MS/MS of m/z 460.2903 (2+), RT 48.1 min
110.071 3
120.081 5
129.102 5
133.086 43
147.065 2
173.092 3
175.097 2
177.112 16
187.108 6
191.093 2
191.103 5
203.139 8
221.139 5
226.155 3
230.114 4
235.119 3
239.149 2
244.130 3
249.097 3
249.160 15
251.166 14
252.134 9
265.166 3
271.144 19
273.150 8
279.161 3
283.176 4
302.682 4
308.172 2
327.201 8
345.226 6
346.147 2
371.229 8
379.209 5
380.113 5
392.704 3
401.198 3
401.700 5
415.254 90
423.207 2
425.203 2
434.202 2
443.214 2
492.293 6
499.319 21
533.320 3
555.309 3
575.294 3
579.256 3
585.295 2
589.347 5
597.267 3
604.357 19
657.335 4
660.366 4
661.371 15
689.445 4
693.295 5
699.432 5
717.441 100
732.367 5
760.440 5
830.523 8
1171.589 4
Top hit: KPHGIAIIA
Assignment confidence: confident
Elemental formula: C43H74N12O10
Monoisotopic mass: 918.5651 Da
Share of listed intensity explained: 30%
Cleavages seen: 5 of 8
Protein match: Carbonic anhydrase-related protein (CA8, P35219)
Residues: 159-167
Protein's organism: Homo sapiens
Assigned peaks:
imm H: 110.071
y2: 203.139
b2: 226.155
b6++: 302.682
internal HGI: 308.172
internal HGIA: 379.209
b5: 533.320
internal PHGIAI: 589.347
b6: 604.357
a7: 689.445
b7-H2O: 699.432
b7: 717.441
b8: 830.523

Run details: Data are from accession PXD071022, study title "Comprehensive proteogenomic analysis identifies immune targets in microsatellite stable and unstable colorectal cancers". The material is from Homo sapiens. The sample: material: primary tumor tissue (colon); clinical group: colorectal adenocarcinoma; extract: HLA class I peptides (W6/32 immunoprecipitation). The experiment did not involve protease digestion of the sample. Acquisition instrument: Orbitrap Ascend.